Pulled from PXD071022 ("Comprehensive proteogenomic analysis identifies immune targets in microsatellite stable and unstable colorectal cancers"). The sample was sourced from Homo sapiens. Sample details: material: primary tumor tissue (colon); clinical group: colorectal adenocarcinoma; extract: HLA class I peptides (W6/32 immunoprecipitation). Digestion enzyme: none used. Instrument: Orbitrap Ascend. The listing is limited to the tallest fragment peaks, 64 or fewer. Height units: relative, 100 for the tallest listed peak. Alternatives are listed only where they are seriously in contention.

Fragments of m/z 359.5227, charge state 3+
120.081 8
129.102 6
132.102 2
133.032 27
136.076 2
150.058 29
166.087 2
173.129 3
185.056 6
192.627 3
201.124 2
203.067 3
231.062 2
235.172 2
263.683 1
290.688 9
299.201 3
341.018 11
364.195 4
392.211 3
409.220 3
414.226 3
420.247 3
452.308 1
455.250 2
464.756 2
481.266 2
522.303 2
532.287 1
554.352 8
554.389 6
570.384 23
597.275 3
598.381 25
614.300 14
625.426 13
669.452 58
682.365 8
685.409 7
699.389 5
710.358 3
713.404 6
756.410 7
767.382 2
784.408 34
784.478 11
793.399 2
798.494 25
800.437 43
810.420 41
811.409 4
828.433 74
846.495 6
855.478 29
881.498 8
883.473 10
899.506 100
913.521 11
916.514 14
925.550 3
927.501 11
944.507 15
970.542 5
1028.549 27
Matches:
1. DDARRLTVM, almost certain
Modified residues: none
Formula: C43H77N15O15S
Share of listed intensity explained: 44%
Organism: Homo sapiens
Neutral mass: 1075.546 Da
Stretches of unproven order: A3-R5
Explained peaks: a8 (899.506); b7 (828.433); a7 (800.437); b7-H2O (810.420); y1 (150.058); y8-NH3 (944.507); b5 (614.300); b8 (927.501); y7 (846.495); b7-NH3 (811.409); b6++ (364.195); b5-NH3 (597.275); b6-NH3 (710.358); a2 (203.067); b8-H2O++ (455.250); y8++ (481.266); b2 (231.062)